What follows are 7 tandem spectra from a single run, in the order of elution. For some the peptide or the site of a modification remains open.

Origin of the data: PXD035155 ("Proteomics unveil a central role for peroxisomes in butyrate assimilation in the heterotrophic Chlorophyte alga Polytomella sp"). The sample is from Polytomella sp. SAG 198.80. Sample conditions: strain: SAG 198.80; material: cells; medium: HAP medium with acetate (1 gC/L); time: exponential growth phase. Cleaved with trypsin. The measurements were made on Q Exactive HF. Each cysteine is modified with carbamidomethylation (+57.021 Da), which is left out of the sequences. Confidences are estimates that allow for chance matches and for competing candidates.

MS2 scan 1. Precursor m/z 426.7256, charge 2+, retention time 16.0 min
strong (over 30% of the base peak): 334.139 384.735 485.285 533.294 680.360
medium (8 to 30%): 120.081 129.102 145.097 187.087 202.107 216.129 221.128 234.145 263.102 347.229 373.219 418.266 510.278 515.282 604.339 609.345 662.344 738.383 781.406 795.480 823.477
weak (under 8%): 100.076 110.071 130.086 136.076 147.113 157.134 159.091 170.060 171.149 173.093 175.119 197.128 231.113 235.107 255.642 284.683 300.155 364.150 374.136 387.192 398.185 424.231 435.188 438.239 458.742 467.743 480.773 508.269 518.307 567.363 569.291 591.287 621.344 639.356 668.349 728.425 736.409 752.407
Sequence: ATFDALSK
ID confidence: 0.99
Backbone bonds with an ion: 7 of 7
Neutral mass: 851.437 Da
Assigned peaks: imm F at 120.081, y1-H2O+ at 129.102, y1-NH3+ at 130.086, a2+ at 145.097, y1+ at 147.113, b2+ at 173.093, y2+ at 234.145, int(FD-CO) at 235.107, int(FD) at 263.102, int(DAL) at 300.155, int(FDA) at 334.139, y3+ at 347.229, int(TFD) at 364.150, y4+ at 418.266, b4+ at 435.188, y5-H2O+ at 515.282, y5+ at 533.294, y6-H2O+ at 662.344, y6+ at 680.360, y7+ at 781.406

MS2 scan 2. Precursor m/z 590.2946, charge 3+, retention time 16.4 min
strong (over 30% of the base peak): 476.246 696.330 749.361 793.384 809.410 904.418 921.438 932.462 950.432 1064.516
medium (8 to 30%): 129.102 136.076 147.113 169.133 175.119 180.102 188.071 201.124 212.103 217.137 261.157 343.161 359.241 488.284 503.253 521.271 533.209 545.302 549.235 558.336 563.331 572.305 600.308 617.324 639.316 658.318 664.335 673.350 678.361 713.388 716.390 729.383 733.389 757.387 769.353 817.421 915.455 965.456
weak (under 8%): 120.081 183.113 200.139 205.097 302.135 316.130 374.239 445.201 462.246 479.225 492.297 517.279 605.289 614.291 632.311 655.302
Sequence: YKGTAPMPNIGYGSNAK
ID confidence: 0.90
Backbone bonds with an ion: 7 of 16
Neutral mass: 1767.862 Da
Assigned peaks: y1-H2O+ at 129.102, imm Y at 136.076, y1+ at 147.113, y2-H2O+ at 200.139, y2-NH3+ at 201.124, y5+ at 476.246, b5-H2O+ at 503.253, b5+ at 521.271, b6-H2O+ at 600.308, y6+ at 639.316, y7+ at 696.330, b7+ at 749.361, y8+ at 809.410

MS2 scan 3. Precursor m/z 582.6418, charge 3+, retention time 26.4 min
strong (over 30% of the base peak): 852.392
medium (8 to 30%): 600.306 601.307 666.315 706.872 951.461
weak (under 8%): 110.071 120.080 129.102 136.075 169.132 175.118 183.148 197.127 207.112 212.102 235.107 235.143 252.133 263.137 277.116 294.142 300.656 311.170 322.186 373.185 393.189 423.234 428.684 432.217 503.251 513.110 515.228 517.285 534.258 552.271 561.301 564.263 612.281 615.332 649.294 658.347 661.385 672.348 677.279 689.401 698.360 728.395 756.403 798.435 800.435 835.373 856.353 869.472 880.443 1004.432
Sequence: AYVPIVLEQTDRGER
ID confidence: 0.90
Backbone bonds with an ion: 6 of 14
Neutral mass: 1744.904 Da
Assigned peaks: imm Y at 136.075, y1+ at 175.118, a2+ at 207.112, b2+ at 235.107, y4+ at 517.285, y9++ at 552.271, y11++ at 658.347, y12-NH3++ at 698.360, y12++ at 706.872, y13++ at 756.403

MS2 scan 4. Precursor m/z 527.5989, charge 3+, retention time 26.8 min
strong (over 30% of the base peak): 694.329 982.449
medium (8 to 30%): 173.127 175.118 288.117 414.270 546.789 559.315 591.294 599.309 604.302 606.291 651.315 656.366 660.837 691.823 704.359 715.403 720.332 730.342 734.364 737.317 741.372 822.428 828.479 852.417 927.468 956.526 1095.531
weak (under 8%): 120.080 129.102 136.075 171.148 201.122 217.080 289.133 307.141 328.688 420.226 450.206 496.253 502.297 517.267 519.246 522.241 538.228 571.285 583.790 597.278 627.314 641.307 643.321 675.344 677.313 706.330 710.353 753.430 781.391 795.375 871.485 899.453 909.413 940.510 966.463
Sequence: VVTDALCKPFSMGR
ID confidence: 0.99
Backbone bonds with an ion: 12 of 13
Neutral mass: 1579.775 Da
Assigned peaks: imm F at 120.080, a2+ at 171.148, y1+ at 175.118, int(TDA) at 288.117, y4+ at 450.206, y10++ at 583.790, y5+ at 597.278, y11++ at 641.307, b12++ at 675.344, y6-NH3+ at 677.313, y12++ at 691.823, y6+ at 694.329, y13++ at 741.372, y7+ at 822.428, y8+ at 982.449, y9+ at 1095.531

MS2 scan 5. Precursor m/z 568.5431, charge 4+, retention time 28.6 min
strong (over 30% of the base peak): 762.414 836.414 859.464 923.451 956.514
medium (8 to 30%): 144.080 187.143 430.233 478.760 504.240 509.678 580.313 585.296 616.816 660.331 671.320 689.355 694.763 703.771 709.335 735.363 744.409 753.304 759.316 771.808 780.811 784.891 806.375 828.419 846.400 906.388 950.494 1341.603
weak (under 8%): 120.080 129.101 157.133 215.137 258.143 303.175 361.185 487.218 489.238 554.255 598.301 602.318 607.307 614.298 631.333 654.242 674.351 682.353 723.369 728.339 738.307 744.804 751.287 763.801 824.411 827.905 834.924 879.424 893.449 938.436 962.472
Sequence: GTAINFVVKEDESHLQDIQK
ID confidence: 0.60
Lower-ranked matches: another sequence or form (0.40)
Neutral mass: 2270.143 Da
Assigned peaks: imm F at 120.080, y1-H2O+ at 129.101, y2-NH3+ at 258.143, y5-NH3+ at 614.298, y5+ at 631.333, y11++ at 671.320, y12++ at 735.363, y6+ at 744.409, y13++ at 784.891, y8-H2O+ at 950.494, y11+ at 1341.603

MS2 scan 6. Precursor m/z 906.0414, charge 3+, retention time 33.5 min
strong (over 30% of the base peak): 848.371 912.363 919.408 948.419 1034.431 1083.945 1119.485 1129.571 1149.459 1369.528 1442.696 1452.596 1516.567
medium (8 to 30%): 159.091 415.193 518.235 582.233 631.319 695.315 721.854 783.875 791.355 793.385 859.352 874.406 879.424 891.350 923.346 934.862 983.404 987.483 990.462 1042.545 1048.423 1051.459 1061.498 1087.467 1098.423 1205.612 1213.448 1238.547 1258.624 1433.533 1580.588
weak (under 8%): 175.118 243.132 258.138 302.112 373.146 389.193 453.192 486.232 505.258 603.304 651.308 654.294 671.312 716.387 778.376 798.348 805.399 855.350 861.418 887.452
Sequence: LDWAANLSHQM(ox)GYDDAGCIEM(ox)MR
ID confidence: 0.50
Lower-ranked matches: LDWAANLSHQM(ox)GYDDAGCIEMM(ox)R (0.50)
Neutral mass: 2715.102 Da
Assigned peaks, assuming the first: imm W at 159.091, y1+ at 175.118, int(DWA) at 373.146, y3-CH4SO+ at 389.193, b3+ at 415.193, y3+ at 453.192, b4+ at 486.232, y4-CH4SO+ at 518.235, y4+ at 582.233, y5-CH4SO+ at 631.319, b6-NH3+ at 654.294, b6+ at 671.312, y5+ at 695.315, y7-CH4SO+ at 848.371, y6+ at 855.350, y15-CH4SO++ at 891.350, y7+ at 912.363, y8-CH4SO+ at 919.408, y15++ at 923.346, y8+ at 983.404, b9-H2O+ at 990.462, y9-CH4SO+ at 1034.431, y9+ at 1098.423, y10-CH4SO+ at 1149.459, y10+ at 1213.448, y12+ at 1433.533, y13-CH4SO+ at 1516.567, y13+ at 1580.588

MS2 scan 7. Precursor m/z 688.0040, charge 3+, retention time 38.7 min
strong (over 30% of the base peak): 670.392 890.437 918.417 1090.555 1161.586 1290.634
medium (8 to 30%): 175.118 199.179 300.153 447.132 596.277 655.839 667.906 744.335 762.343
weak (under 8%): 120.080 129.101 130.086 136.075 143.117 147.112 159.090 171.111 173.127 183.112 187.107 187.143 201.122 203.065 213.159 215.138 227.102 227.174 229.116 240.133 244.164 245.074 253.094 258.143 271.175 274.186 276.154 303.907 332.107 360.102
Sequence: ILSDEDVEATVKEVEEEK
ID confidence: 0.90
Backbone bonds with an ion: 8 of 17
Neutral mass: 2060.990 Da
Assigned peaks: y1-H2O+ at 129.101, y1-NH3+ at 130.086, y1+ at 147.112, int(LS-CO) at 173.127, int(LS-H2O) at 183.112, a2+ at 199.179, int(LS) at 201.122, int(SD) at 203.065, b2+ at 227.174, int(VE) at 229.116, int(DE) at 245.074, y2-H2O+ at 258.143, y2+ at 276.154, int(VEA) at 300.153, int(SDE) at 332.107, int(DED) at 360.102, int(SDED) at 447.132, y6-H2O+ at 744.335, y6+ at 762.343, y7+ at 890.437, y16++ at 918.417, y9+ at 1090.555, y10+ at 1161.586, y11+ at 1290.634